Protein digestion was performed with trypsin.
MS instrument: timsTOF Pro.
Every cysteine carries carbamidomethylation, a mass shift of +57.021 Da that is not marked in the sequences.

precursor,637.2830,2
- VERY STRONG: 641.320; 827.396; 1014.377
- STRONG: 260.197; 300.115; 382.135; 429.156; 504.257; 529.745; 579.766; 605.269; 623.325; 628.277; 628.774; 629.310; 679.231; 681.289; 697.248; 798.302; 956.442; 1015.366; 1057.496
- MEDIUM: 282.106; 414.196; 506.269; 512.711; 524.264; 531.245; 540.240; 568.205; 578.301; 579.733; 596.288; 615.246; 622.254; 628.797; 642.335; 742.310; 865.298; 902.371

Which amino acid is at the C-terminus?
K (lysine).

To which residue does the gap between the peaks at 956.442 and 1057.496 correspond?
Here the gap is 101.054, a match for threonine (T) with its residue mass of 101.048.

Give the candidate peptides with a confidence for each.
DTTEWHEDLK
Posterior probability: 99%

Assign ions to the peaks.
y_2 (260.197); b_3-H2O (300.115); int. HED (382.135); y_6 2+ (414.196); b_4-H2O (429.156); y_4 (504.257); y_9 2+ (579.766); b_5-H2O (615.246); y_5-H2O (623.325); prec-H2O 2+ (628.277); prec-NH3 2+ (628.774); y_5 (641.320); y_6 (827.396); y_7 (956.442); b_8 (1014.377); y_8 (1057.496)

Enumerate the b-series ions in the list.
b8.

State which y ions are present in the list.
y2, y4, y5, y6, y7, y8 and y9.